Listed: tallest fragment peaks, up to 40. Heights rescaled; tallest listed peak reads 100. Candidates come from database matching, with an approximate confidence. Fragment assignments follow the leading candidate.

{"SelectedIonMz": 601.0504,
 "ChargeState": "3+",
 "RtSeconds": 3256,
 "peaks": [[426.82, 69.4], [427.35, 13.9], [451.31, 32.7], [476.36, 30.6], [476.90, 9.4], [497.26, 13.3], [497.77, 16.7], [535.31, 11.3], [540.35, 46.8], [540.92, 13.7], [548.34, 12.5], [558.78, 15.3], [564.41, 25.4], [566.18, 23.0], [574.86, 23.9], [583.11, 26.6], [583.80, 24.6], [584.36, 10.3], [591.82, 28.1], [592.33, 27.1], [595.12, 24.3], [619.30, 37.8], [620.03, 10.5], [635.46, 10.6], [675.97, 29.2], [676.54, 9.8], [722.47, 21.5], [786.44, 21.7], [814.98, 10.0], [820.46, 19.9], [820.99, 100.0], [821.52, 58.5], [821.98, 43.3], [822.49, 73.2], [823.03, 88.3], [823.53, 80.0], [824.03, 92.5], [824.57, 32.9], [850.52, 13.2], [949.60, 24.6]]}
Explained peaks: {"451.31": "y1", "564.41": "y2", "635.46": "y3", "722.47": "y4", "850.52": "y5", "949.60": "y6", "426.82": "b2++", "476.36": "b3++", "540.35": "b4++", "583.80": "b5++", "619.30": "b6++", "675.97": "b7++", "574.86": "b5-H2O++", "595.12": "prec-H2O+++"}
Peptide call: [TMTpro]-K[TMTpro]DVQSAIK[TMTpro] (confident, 99%)
PTMs: a TMTpro tag on the N-terminus, a TMTpro tag on K1 and a TMTpro tag on K8 | Formula: C62[13C]21H144N14[15N]6O22 | Explained intensity: 32% | Cleavages seen: 6 of 7 | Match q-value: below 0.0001 | From protein: Putative lipoprotein (KY5_5078, A0A291QF03) | Location: 182-189 | Order not shown by the fragments: K1-D2

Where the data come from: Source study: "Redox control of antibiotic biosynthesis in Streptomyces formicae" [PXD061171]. Species sampled: Streptomyces formicae. Sample conditions: material: whole-cell biomass; medium: SFM agar; time: 5 days growth. Digestion enzyme: trypsin. Spectra from Orbitrap Eclipse, fragmentation method CID. MS2 resolution: low (0.5 m/z tolerance).